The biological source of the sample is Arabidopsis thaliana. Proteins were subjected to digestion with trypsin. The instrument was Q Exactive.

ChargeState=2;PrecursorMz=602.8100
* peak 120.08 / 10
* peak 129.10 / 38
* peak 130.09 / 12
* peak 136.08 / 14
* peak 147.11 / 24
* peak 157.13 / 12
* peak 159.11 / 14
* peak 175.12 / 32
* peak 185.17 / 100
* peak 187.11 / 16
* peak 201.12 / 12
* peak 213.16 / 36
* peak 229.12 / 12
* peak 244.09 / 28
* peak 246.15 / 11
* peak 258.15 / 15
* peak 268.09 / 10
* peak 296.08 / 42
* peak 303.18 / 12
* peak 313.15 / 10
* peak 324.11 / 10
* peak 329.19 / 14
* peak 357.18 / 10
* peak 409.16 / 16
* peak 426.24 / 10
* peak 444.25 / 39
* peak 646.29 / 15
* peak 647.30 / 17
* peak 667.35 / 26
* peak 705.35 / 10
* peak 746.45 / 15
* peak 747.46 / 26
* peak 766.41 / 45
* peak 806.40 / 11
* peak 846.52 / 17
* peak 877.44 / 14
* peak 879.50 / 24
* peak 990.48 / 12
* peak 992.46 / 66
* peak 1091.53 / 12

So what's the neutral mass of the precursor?
In daltons, 1203.605, from (m/z − 1.00728) × 2.

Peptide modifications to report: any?
No modifications to list.

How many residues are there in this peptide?
Residue count: 11.

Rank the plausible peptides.
IVDATENSLDK, secure, 99%

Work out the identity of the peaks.
129.10: y1-H2O+; 130.09: y1-NH3+; 147.11: y1+; 185.17: a2+; 213.16: b2+; 444.25: y4-H2O+; 705.35: y6+; 806.40: y7+; 877.44: y8+; 992.46: y9+; 1091.53: y10+

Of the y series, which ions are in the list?
y1, y6, y7, y8, y9 and y10.

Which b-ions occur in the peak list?
b2.

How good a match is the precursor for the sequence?
The calculated value is m/z 602.8064, and the resulting error is +5.9 ppm.